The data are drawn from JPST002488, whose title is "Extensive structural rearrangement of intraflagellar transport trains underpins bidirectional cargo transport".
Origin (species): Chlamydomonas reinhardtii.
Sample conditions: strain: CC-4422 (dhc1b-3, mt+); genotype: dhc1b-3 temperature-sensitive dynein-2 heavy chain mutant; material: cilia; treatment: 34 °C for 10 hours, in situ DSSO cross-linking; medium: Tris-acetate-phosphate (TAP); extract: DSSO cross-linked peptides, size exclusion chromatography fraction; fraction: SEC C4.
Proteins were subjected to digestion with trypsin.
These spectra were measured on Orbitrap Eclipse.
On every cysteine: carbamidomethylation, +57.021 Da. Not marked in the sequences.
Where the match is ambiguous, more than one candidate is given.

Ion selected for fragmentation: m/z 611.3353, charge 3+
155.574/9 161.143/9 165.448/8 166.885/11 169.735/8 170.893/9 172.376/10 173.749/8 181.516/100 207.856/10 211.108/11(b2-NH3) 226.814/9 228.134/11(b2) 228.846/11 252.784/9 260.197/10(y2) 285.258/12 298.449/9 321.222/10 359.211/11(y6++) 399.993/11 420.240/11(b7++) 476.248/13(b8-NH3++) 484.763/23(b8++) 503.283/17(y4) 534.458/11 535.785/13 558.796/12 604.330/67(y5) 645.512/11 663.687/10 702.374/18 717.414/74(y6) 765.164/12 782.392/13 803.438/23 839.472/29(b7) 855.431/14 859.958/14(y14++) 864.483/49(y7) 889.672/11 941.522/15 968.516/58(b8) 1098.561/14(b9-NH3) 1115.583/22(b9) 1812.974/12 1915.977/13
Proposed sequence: LNLRDINEFLTNELK, confident, 99%
Modifications: none; Calculated monoisotopic mass: 1830.9840 Da; Precursor mass error: +0.1 ppm; Bonds covered: 8 of 14; Observed mass: 1830.984 Da